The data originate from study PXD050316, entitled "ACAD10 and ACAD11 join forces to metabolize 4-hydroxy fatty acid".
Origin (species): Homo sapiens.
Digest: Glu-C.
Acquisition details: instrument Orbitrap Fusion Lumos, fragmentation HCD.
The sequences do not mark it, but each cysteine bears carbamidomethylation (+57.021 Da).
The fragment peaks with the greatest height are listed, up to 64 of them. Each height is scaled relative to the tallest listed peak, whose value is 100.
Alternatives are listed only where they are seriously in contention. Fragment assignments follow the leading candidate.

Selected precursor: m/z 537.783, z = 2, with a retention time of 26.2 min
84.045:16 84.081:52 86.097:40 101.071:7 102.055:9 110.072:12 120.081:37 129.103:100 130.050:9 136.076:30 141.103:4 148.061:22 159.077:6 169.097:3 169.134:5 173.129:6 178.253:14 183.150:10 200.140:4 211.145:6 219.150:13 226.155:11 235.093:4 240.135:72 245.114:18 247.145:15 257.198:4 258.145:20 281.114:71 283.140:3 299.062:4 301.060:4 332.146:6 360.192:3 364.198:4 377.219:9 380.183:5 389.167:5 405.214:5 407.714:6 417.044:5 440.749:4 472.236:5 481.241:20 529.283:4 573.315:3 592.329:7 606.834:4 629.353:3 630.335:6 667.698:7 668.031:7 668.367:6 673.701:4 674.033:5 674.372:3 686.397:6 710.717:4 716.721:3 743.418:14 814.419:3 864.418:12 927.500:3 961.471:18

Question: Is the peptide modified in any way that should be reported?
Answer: None.

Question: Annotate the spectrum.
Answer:
mz,ion
148.061,y1
235.093,y2
332.146,y3
389.167,y4
864.418,y8
961.471,y9
481.241,y9(2+)
211.145,b2
686.397,b6
743.418,b7
927.500,b9
130.050,y1-18
472.236,y9-18(2+)
183.150,a2
573.315,internal PTRAF
630.335,internal PTRAFG
84.045,imm. E-18
86.097,imm. L/I
102.055,imm. E
120.081,imm. F

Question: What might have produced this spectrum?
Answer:
1) LPTRAFGPSE (prob. 0.99)

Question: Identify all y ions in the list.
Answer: y1, y2, y3, y4, y8 and y9.

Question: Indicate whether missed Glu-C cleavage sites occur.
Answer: None present.

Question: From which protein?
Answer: Protein SON (SON, P18583), residues 169 to 178.

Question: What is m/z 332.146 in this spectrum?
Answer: It is y3 at m/z 332.146: the last 3 residues (PSE), charge 1+.